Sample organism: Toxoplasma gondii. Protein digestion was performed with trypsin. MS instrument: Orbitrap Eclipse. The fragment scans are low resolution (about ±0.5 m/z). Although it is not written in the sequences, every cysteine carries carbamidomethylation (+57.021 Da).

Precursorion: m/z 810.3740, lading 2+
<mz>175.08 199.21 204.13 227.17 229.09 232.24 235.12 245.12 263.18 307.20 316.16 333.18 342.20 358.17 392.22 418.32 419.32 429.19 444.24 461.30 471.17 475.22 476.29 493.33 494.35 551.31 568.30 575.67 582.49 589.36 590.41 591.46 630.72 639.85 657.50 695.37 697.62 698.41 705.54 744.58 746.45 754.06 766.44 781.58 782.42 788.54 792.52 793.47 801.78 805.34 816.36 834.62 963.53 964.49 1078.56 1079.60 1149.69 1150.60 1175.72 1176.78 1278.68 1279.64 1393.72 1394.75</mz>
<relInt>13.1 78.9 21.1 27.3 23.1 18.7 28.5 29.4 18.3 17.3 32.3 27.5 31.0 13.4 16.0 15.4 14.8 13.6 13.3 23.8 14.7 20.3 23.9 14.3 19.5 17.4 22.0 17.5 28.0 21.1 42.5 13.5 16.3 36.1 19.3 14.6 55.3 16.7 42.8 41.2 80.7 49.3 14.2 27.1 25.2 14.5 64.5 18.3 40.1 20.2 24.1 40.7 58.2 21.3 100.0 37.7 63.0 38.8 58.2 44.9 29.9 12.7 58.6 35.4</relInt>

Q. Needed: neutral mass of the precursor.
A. 1618.733 Da, found by subtracting 1.00728 from the m/z and multiplying the difference by 2.

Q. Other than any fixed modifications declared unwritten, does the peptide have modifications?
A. No reportable modification.

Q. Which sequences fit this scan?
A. LLDEADEEDEKTGR (prob. 99%)

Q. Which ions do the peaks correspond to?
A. 199.21 (a2); 227.17 (b2); 232.24 (y2); 333.18 (y3); 342.20 (b3); 461.30 (y4); 575.67 (y10++); 590.41 (y5); 591.46 (y5 13C); 639.85 (y11++); 657.50 (b6); 697.62 (y12++); 705.54 (y6); 754.06 (y13++); 801.78 (precursor-H2O++); 834.62 (y7); 963.53 (y8); 964.49 (y8 13C); 1078.56 (y9); 1079.60 (y9 13C); 1149.69 (y10); 1150.60 (y10 13C); 1278.68 (y11); 1279.64 (y11 13C); 1393.72 (y12); 1394.75 (y12 13C)

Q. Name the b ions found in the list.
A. b2, b3 and b6.

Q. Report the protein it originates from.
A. DnaJ domain-containing protein (TGME49_226068, A0A125YK57), residues 408 to 421.

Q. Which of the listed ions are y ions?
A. y2, y3, y4, y5, y6, y7, y8, y9, y10, y11, y12 and y13.

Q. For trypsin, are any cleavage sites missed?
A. The number of missed sites is 1: after K11.